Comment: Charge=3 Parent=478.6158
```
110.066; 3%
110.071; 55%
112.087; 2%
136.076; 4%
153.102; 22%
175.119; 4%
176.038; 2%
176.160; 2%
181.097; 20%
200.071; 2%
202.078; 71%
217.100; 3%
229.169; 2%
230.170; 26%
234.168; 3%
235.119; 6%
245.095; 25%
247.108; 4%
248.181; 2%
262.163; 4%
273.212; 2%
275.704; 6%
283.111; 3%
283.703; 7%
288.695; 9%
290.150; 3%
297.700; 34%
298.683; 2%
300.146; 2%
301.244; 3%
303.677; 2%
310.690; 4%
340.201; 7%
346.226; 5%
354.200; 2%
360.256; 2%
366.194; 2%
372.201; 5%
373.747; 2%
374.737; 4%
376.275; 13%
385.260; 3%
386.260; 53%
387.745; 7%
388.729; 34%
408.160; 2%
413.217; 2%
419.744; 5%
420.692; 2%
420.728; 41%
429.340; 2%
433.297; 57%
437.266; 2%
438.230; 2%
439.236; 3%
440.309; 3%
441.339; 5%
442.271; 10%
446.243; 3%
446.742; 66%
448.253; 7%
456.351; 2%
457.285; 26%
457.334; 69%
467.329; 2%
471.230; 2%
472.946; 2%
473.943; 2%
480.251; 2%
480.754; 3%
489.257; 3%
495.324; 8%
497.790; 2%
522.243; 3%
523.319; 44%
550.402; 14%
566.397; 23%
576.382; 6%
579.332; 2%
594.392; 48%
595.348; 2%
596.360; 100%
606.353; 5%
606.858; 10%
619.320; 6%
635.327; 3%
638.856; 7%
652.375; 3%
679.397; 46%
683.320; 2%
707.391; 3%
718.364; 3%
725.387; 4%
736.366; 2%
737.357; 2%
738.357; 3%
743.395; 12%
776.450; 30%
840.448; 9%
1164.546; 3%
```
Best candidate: VK[TMT6plex]HPM[Oxidation]YGK[TMT6plex]
Estimated probability: 99%
Modified residues: a TMT 6/10/11-plex tag on K2, oxidation on M5 and a TMT 6/10/11-plex tag on K8
Chemical formula: C60[13C]8H110N14[15N]2O15S
Calculated mass: 1432.8266 Da
Precursor mass error: -0.7 ppm
Bond coverage: 6 of 7
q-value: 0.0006
Observed mass: 1432.826 Da
Residues the ladder does not order: V1-K2
Marked peaks:
- 376.275: y1+
- 433.297: y2+
- 596.360: y3+
- 298.683: y3++
- 743.395: y4+
- 372.201: y4++
- 840.448: y5+
- 420.728: y5++
- 489.257: y6++
- 457.334: b2+
- 229.169: b2++
- 594.392: b3+
- 297.700: b3++
- 346.226: b4++
- 419.744: b5++
- 579.332: y3-NH3+
- 679.397: y4-CH4SO+
- 725.387: y4-H2O+
- 340.201: y4-CH4SO++
- 776.450: y5-CH4SO+
- 388.729: y5-CH4SO++
- 440.309: b2-NH3+
- 576.382: b3-H2O+
- 288.695: b3-H2O++
- 429.340: a2+
- 566.397: a3+
- 457.285: precursor-CH4SO+++
- 217.100: PM[Oxidation]-CO internal
- 235.119: HP internal
- 245.095: PM[Oxidation] internal
- 408.160: PM[Oxidation]Y internal
- 467.329: K[TMT6plex]H-CO internal
- 495.324: K[TMT6plex]H internal
- 110.071: imm. H
- 136.076: imm. Y
- 230.170: whole tag

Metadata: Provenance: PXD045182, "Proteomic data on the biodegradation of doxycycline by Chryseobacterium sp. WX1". The sample material stems from Chryseobacterium sp. P567. Sample details: strain: WX1; material: cells; time: 24 h; medium: doxycycline degradation medium. Digestion was done with trypsin. Data were collected with HCD fragmentation on Orbitrap Exploris 480.